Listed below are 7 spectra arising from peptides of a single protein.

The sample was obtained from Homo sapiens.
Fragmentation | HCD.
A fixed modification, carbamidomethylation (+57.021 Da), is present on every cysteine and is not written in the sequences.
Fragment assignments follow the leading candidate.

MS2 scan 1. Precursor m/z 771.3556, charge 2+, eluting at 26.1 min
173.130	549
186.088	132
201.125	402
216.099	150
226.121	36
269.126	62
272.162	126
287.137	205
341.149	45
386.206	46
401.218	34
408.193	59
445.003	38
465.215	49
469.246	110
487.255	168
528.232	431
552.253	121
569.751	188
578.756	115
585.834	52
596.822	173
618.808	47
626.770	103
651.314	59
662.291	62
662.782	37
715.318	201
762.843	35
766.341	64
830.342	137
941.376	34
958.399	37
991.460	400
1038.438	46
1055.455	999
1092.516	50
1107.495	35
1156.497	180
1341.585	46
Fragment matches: 408.193 (y3 +NM[Oxidation]K) | 465.215 (y4 +G) | 552.253 (y5 +S) | 715.318 (y6 +Y) | 830.342 (y7 +D) | 958.399 (y8 +Q) | 1055.455 (y9 +P) | 528.232 (y9^2+) | 1156.497 (y10 +T) | 578.756 (y10^2+) | 1341.585 (y12 +AN) | 201.125 (b2 +SI) | 272.162 (b3 +A) | 386.206 (b4 +N) | 487.255 (b5 +T) | 401.218 (y4-CH4SO) | 651.314 (y6-CH4SO) | 766.341 (y7-CH4SO) | 941.376 (y8-NH3) | 991.460 (y9-CH4SO) | 1038.438 (y9-NH3) | 569.751 (y10-H2O^2+) | 626.770 (y11-H2O^2+) | 662.291 (y12-H2O^2+) | 662.782 (y12-NH3^2+) | 469.246 (b5-H2O) | 173.130 (a2) | 762.843 (precursor-NH3^2+) | 186.088 (internal AN) | 216.099 (internal NT) | 226.121 (internal PQ) | 269.126 (internal ANT-H2O) | 287.137 (internal ANT) | 341.149 (internal PQD)
Best match: SIANTPQDYSGNM[Oxidation]K [99%]

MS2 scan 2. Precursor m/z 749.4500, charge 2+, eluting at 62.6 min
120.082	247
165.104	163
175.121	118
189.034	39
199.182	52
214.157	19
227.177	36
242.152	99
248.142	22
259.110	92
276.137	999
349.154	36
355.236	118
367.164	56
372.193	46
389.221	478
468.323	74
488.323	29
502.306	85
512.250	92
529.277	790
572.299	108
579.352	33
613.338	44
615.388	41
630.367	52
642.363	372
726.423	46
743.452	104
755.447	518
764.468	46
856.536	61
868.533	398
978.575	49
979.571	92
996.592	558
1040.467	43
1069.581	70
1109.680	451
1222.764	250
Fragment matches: 175.121 (y1 +R) | 529.277 (y4 +PQE) | 642.363 (y5 +I) | 755.447 (y6 +I) | 868.533 (y7 +L) | 996.592 (y8 +Q) | 1109.680 (y9 +I) | 1222.764 (y10 +I) | 276.137 (b2 +FQ) | 389.221 (b3 +I) | 502.306 (b4 +I) | 630.367 (b5 +Q) | 743.452 (b6 +L) | 856.536 (b7 +I) | 512.250 (y4-NH3) | 978.575 (y8-H2O) | 979.571 (y8-NH3) | 259.110 (b2-NH3) | 372.193 (b3-NH3) | 613.338 (b5-NH3) | 726.423 (b6-NH3) | 248.142 (a2) | 199.182 (internal II-CO) | 214.157 (internal QI-CO) | 227.177 (internal II) | 242.152 (internal QI) | 355.236 (internal QII) | 468.323 (internal IIQL) | 120.082 (imm F)
Best match: FQIIQLIIPQER [99%]

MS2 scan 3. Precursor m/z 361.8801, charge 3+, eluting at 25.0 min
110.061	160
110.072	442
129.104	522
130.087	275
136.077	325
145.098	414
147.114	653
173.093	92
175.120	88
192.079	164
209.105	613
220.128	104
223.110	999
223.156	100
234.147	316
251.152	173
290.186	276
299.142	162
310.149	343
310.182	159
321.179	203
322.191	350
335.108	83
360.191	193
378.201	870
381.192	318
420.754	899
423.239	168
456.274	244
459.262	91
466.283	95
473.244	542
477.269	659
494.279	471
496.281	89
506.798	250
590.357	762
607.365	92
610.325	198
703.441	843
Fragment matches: 147.114 (y1 +K) | 234.147 (y2 +S) | 321.179 (y3 +S) | 378.201 (y4 +G) | 477.269 (y5 +V) | 590.357 (y6 +I) | 703.441 (y7 +I) | 420.754 (y8^2+ +H) | 456.274 (y9^2+ +A) | 506.798 (y10^2+ +T) | 173.093 (b2 +AT) | 381.192 (b4 +AH) | 494.279 (b5 +I) | 607.365 (b6 +I) | 129.104 (y1-H2O) | 130.087 (y1-NH3) | 360.191 (y4-H2O) | 459.262 (y5-H2O) | 145.098 (a2) | 466.283 (a5) | 209.105 (internal AH) | 223.156 (internal HI-CO) | 251.152 (internal HI) | 322.191 (internal AHI) | 423.239 (internal TAHI) | 110.072 (imm H)
Best match: ATAHIIVGSSK [99%]

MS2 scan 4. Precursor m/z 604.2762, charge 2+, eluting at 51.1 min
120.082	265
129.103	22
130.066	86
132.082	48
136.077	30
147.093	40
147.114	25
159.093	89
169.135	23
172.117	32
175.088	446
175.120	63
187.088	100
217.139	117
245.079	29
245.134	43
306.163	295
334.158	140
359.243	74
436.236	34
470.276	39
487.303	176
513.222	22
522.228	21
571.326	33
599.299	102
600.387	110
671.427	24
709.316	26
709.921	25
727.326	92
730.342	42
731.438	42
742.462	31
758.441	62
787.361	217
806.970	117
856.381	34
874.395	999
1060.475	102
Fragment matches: 436.236 (y3 +NRF) | 599.299 (y4 +Y) | 730.342 (y5 +M) | 787.361 (y6 +G) | 874.395 (y7 +S) | 1060.475 (y8 +W) | 334.158 (b2 +FW) | 856.381 (y7-H2O) | 522.228 (y8-NH3^2+) | 513.222 (b8-NH3^2+) | 306.163 (a2) | 120.082 (imm F) | 136.077 (imm Y) | 159.093 (imm W)
Best match: FWSGMYNRF [99%]

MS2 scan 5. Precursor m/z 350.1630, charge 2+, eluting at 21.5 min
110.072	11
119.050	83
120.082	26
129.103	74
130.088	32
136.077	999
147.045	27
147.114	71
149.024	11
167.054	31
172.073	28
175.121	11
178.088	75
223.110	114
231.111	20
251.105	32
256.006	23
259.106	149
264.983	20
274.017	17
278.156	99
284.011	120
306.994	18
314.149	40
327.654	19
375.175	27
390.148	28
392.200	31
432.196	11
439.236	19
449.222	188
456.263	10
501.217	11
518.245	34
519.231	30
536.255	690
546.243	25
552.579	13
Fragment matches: 147.114 (y1 +K) | 278.156 (y2 +M) | 392.200 (y3 +N) | 449.222 (y4 +G) | 536.255 (y5 +S) | 251.105 (b2 +YS) | 129.103 (y1-H2O) | 130.088 (y1-NH3) | 375.175 (y3-NH3) | 432.196 (y4-NH3) | 518.245 (y5-H2O) | 519.231 (y5-NH3) | 223.110 (a2) | 172.073 (internal GN) | 259.106 (internal SGN) | 390.148 (internal SGNM) | 136.077 (imm Y)
Best match: YSGNMK [99%]

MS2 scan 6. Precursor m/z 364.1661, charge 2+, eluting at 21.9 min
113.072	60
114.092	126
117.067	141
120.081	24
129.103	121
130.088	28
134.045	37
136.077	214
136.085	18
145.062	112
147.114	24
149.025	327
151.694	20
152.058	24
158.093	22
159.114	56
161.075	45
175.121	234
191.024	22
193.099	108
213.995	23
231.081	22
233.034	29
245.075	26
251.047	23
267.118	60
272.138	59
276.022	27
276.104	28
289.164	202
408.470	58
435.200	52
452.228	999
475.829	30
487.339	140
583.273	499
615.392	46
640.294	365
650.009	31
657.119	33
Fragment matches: 175.121 (y1 +R) | 289.164 (y2 +N) | 452.228 (y3 +Y) | 583.273 (y4 +M) | 640.294 (y5 +G) | 145.062 (b2 +SG) | 276.104 (b3 +M) | 158.093 (y1-NH3) | 272.138 (y2-NH3) | 435.200 (y3-NH3) | 117.067 (a2) | 136.077 (imm Y)
Best match: SGMYNR [99%]

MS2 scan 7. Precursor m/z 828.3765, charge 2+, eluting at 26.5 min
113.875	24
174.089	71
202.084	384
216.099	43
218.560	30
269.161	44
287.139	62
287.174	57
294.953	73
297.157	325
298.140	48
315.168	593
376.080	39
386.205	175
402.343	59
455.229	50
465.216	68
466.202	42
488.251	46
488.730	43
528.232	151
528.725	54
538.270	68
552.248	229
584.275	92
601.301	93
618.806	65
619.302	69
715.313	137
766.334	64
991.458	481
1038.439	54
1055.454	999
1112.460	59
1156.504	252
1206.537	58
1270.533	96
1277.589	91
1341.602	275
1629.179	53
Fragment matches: 465.216 (y4) | 552.248 (y5 +S) | 715.313 (y6 +Y) | 1055.454 (y9 +PQD) | 528.232 (y9^2+) | 1156.504 (y10 +T) | 202.084 (b2 +NS) | 315.168 (b3 +I) | 386.205 (b4 +A) | 601.301 (b6 +NT) | 488.251 (y5-CH4SO) | 991.458 (y9-CH4SO) | 1277.589 (y12-CH4SO) | 297.157 (b3-H2O) | 298.140 (b3-NH3) | 584.275 (b6-NH3) | 174.089 (a2) | 287.174 (a3) | 216.099 (internal NT) | 287.139 (internal ANT)
Best match: NSIANTPQDYSGNM[Oxidation]K [99%]

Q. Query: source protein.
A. Phosphatidylinositol-3-phosphate phosphatase MTMR7 (MTMR7, Q9Y216).

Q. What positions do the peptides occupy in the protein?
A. FQIIQLIIPQER (77-88), ATAHIIVGSSK (171-181), FWSGMYNRF (499-507), SGMYNR (501-506), NSIANTPQDYSGNMK (573-587), SIANTPQDYSGNMK (574-587), YSGNMK (582-587).

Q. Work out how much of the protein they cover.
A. Coverage by residue: 47 of 660 (7%).